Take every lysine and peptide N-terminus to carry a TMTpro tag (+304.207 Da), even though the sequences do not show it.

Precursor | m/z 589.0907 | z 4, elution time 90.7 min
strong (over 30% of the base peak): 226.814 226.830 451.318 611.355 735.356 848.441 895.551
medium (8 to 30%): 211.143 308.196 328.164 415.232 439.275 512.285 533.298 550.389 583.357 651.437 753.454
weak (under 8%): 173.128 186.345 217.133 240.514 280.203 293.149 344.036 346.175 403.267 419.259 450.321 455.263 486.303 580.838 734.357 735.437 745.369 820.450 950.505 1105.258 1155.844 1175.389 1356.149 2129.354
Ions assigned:
y1 451.32
y2 550.39
y3 651.44
y5 895.55
y11++ 753.45
b1 419.26
b2 533.30
b4 735.36
b5 848.44
y5-H2O++ 439.28
a5 820.45
int LP 211.14
int LPP 308.20
int PFT-H2O 328.16
int PFT 346.18
int PLFG 415.23
int PPLF 455.26
int PPLFG 512.29
int PPLFGV 611.36
Peptide: NNSDLPPLFGVPFTVK [firm, 99%]
Molecular formula: C98[13C]14H175N21[15N]4O29
Monoisotopic mass: 2352.3339 Da
Intensity explained: 63%
Cleavages seen: 8 of 15
From protein: Putative amidase (Bd2708, Q6MJR1)
Taxon: Bdellovibrio bacteriovorus
Neutral mass: 2352.334 Da
Order not fixed by the main ion series: S3-D4, P6-V11, P12-F13

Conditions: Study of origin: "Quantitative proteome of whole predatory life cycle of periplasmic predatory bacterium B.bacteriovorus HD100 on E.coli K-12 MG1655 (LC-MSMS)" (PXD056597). Sample origin: Bdellovibrio bacteriovorus HD100. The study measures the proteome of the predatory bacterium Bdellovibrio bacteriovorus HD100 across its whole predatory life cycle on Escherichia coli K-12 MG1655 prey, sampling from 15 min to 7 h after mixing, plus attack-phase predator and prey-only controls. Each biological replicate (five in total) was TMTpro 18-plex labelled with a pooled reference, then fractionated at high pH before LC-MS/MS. Digestion enzyme: trypsin. Measurements were performed with Orbitrap Fusion Lumos as the instrument.